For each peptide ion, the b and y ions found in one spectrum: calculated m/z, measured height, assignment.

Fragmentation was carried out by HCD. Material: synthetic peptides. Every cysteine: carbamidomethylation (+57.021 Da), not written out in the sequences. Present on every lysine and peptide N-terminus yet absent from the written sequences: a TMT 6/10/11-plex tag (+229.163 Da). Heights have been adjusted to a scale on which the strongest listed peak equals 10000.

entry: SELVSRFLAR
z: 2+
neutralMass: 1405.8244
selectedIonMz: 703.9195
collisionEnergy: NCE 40
mz: [175.119, 246.156, 317.202, 359.240, 446.245, 451.269, 481.301, 506.309, 524.803, 545.822, 559.329, 581.345, 616.864, 658.397, 662.410, 745.429, 848.510, 901.530, 961.594, 1048.599, 1090.637, 1161.683]
intensity: [10000, 800, 1801, 300, 4399, 2100, 1000, 1500, 600, 300, 4299, 1100, 1801, 4700, 300, 1300, 300, 800, 800, 800, 300, 1100]
ion: ["y1", "y2", "b1", "y3", "b2", "b6 2+", "y8 2+", "y4", "b7 2+", "y9 2+", "b3", "b8 2+", "b9 2+", "b4", "y5", "b5", "y7", "b6", "y8", "b7", "y9", "b8"]

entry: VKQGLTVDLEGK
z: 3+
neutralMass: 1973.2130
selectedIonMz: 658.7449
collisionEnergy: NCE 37
mz: [329.239, 343.752, 376.276, 407.781, 433.297, 436.292, 492.834, 543.358, 562.340, 592.892, 650.405, 675.424, 686.497, 706.948, 771.469, 790.451, 799.980, 814.555, 823.498, 871.577, 889.519, 984.661, 990.567, 1085.708, 1103.651, 1160.672, 1184.777, 1288.731, 1299.804, 1412.888, 1541.930]
intensity: [800, 600, 800, 900, 4099, 2200, 3201, 4700, 3301, 1400, 10000, 3701, 300, 1400, 1300, 3501, 300, 200, 1000, 400, 1400, 600, 1500, 400, 200, 700, 200, 200, 600, 200, 200]
ion: ["b1", "b2 2+", "y1", "b3 2+", "y2", "b4 2+", "b5 2+", "b6 2+", "y3", "b7 2+", "b8 2+", "y4", "b2", "b9 2+", "b10 2+", "y5", "b11 2+", "b3", "y11 2+", "b4", "y6", "b5", "y7", "b6", "y8", "y9", "b7", "y10", "b8", "b9", "b10"]

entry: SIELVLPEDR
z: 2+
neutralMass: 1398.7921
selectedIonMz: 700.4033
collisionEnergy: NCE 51
mz: [175.119, 290.146, 317.202, 419.188, 430.286, 516.241, 559.329, 629.325, 672.413, 728.394, 771.481, 841.478]
intensity: [6299, 2200, 4600, 100, 2400, 1100, 10000, 300, 2900, 200, 400, 200]
ion: ["y1", "y2", "b1", "y3", "b2", "y4", "b3", "y5", "b4", "y6", "b5", "y7"]

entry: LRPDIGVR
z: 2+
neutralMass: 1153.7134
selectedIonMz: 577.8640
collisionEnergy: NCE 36
mz: [175.119, 274.187, 331.209, 343.254, 356.221, 406.741, 441.274, 444.293, 490.808, 499.355, 559.320, 656.373, 711.435, 881.541, 980.609]
intensity: [4700, 100, 300, 600, 1000, 200, 200, 10000, 600, 600, 200, 1200, 7100, 600, 1700]
ion: ["y1", "y2", "y3", "b1", "b4 2+", "y7 2+", "b6 2+", "y4", "b7 2+", "b2", "y5", "y6", "b4", "b6", "b7"]

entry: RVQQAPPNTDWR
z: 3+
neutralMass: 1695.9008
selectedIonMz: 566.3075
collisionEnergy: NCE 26
mz: [175.119, 307.203, 361.198, 371.232, 406.751, 443.214, 455.277, 560.825, 668.862, 761.902, 788.369, 812.494, 885.421]
intensity: [208, 104, 6353, 208, 625, 417, 312, 104, 10000, 104, 208, 417, 417]
ion: ["y1", "b3 2+", "y2", "b4 2+", "b5 2+", "y7 2+", "b6 2+", "b8 2+", "b10 2+", "b11 2+", "y6", "b5", "y7"]

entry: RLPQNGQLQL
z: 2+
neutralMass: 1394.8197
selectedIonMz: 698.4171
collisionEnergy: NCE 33
mz: [132.102, 260.160, 373.245, 386.271, 419.758, 448.269, 499.355, 512.298, 568.841, 632.870, 724.467, 838.510, 895.531, 897.479, 1010.563, 1023.590, 1136.674]
intensity: [100, 1100, 600, 1400, 500, 400, 1000, 4700, 4500, 10000, 500, 400, 300, 700, 200, 1200, 1300]
ion: ["y1", "y2", "y3", "b1", "b5 2+", "b6 2+", "b2", "b7 2+", "b8 2+", "b9 2+", "b4", "b5", "b6", "y8", "y9", "b7", "b8"]

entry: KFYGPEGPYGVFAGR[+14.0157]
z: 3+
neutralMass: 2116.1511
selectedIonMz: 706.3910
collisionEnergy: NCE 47
mz: [189.135, 246.156, 294.218, 317.193, 367.752, 449.284, 464.262, 477.794, 526.321, 563.330, 587.428, 590.842, 619.353, 620.352, 667.879, 692.338, 734.497, 749.411, 777.922, 783.415, 880.468, 897.560, 937.489, 954.581, 1066.532, 1163.584, 1180.677, 1220.606, 1237.698, 1383.669, 1530.738]
intensity: [10000, 1500, 7500, 2300, 6802, 5200, 3301, 8999, 1100, 1100, 6699, 5298, 9302, 6602, 700, 400, 2600, 400, 900, 2100, 1500, 1200, 3301, 1899, 800, 500, 700, 800, 700, 300, 300]
ion: ["y1", "y2", "b1 2+", "y3", "b2 2+", "b3 2+", "y4", "b4 2+", "b5 2+", "y5", "b1", "b6 2+", "b7 2+", "y6", "b8 2+", "y13 2+", "b2", "b9 2+", "b10 2+", "y7", "y8", "b3", "y9", "b4", "y10", "y11", "b6", "y12", "b7", "y13", "y14"]

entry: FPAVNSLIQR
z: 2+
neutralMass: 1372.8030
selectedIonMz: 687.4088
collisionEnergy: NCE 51
mz: [175.119, 303.178, 377.239, 416.262, 474.291, 529.346, 545.328, 644.397, 730.421, 758.440, 829.489, 845.472, 900.526, 997.579]
intensity: [9902, 2100, 10000, 900, 2000, 700, 9800, 4700, 1200, 3101, 400, 1100, 500, 900]
ion: ["y1", "y2", "b1", "y3", "b2", "y4", "b3", "b4", "y6", "b5", "y7", "b6", "y8", "y9"]

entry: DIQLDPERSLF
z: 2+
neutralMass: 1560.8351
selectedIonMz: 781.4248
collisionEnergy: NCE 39
mz: [166.086, 345.197, 458.281, 522.303, 586.340, 598.827, 651.346, 698.885, 699.424, 748.399, 814.451, 976.510, 1040.546, 1104.568, 1217.652]
intensity: [300, 4700, 1700, 1200, 3000, 300, 200, 100, 900, 10000, 6401, 200, 100, 200, 500]
ion: ["y1", "b1", "b2", "y4", "b3", "b8 2+", "y5", "b10 2+", "b4", "y6", "b5", "y8", "b7", "y9", "y10"]

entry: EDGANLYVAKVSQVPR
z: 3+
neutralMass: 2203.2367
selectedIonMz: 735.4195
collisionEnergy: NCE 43
mz: [175.119, 272.172, 359.213, 371.240, 474.240, 499.299, 531.261, 557.351, 586.331, 602.298, 606.885, 685.399, 716.341, 760.430, 801.980, 809.964, 829.425, 853.480, 866.009, 917.509, 992.489, 1091.557, 1113.694, 1162.594, 1212.763, 1375.826]
intensity: [4700, 5000, 3000, 1100, 5801, 1000, 3201, 1000, 2400, 3101, 400, 1801, 10000, 1801, 400, 600, 4399, 700, 600, 400, 2200, 600, 1600, 900, 1000, 800]
ion: ["y1", "y2", "b1", "y3", "b2", "y4", "b3", "y8 2+", "y5", "b4", "y9 2+", "y6", "b5", "b10 2+", "y12 2+", "b11 2+", "b6", "b12 2+", "y14 2+", "b13 2+", "b7", "b8", "y8", "b9", "y9", "y10"]

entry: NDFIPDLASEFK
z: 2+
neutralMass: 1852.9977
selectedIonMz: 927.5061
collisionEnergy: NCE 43
mz: [344.213, 376.276, 459.240, 523.344, 606.308, 652.387, 719.393, 739.419, 810.456, 923.540, 931.472, 1038.567, 1044.556, 1135.620]
intensity: [1100, 1801, 10000, 1400, 4700, 400, 1400, 700, 400, 500, 600, 200, 100, 900]
ion: ["b1", "y1", "b2", "y2", "b3", "y3", "b4", "y4", "y5", "y6", "b6", "y7", "b7", "y8"]